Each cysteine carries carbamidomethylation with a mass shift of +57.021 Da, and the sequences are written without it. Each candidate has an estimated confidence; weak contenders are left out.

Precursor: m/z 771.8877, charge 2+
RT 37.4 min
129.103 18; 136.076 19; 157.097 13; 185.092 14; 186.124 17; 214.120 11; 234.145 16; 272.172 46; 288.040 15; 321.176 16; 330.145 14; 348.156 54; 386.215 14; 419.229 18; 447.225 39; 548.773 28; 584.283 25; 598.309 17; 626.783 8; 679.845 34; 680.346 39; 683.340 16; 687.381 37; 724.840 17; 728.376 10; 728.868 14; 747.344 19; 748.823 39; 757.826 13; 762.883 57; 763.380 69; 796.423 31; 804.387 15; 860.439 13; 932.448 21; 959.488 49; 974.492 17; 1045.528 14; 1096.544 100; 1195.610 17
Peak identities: 129.103 = y1-H2O; 136.076 = imm Y; 157.097 = a2; 185.092 = b2; 234.145 = y2; 321.176 = y3; 330.145 = b3-H2O; 348.156 = b3; 419.229 = a4; 447.225 = b4; 548.773 = y9 2+; 584.283 = b5; 598.309 = y10 2+; 679.845 = y11 2+; 680.346 = y11 2+ M+1; 683.340 = y6; 728.376 = y12 2+; 747.344 = b6; 762.883 = parent-H2O 2+; 763.380 = parent-NH3 2+; 796.423 = y7; 860.439 = b7; 959.488 = y8; 1096.544 = y9; 1195.610 = y10
Sequence: SPYVHYLNTFSSK
Estimated confidence: confident
PTMs: none; Molecular formula: C72H103N17O21; Calculated mass: 1541.7514 Da; Measured neutral mass: 1541.761 Da; Stretches of unproven order: N8-F10, S12-K13

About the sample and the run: Species: Homo sapiens. Acquired with HCD fragmentation.